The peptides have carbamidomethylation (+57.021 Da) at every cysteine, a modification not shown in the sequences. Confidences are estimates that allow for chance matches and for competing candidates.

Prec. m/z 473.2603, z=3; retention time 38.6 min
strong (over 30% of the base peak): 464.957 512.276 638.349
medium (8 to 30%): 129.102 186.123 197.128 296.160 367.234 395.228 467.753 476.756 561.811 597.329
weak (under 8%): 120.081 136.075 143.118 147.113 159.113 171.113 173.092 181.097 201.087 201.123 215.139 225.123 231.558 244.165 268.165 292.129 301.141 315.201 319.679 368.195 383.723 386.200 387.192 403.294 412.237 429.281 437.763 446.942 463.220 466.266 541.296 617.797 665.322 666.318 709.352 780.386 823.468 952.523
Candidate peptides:
1) (-17.03)-QLAVAEGKPPEAPK (99%)
Chemical formula: C64H104N16O20
Intensity explained: 79%
Bonds covered: 11 of 13
Protein: Methionine--tRNA ligase, cytoplasmic (MARS1, P56192)
Location: 882-895
Precursor neutral mass: 1416.759 Da
Identified fragments:
147.113  y1
244.165  y2
315.201  y3
541.296  y5
638.349  y6
319.679  y6 2+
383.723  y7 2+
823.468  y8
412.237  y8 2+
476.756  y9 2+
512.276  y10 2+
561.811  y11 2+
597.329  y12 2+
225.123  b2
296.160  b3
395.228  b4
466.266  b5
129.102  y1-H2O
467.753  y9-H2O 2+
197.128  a2
268.165  a3
367.234  a4
143.118  AV-CO internal
171.113  AV internal
173.092  AE-CO internal
186.123  GK internal
201.087  AE internal
386.200  AEGK internal

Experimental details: Organism: Homo sapiens. Protein digestion was performed with trypsin. Note that fragmentation was by HCD.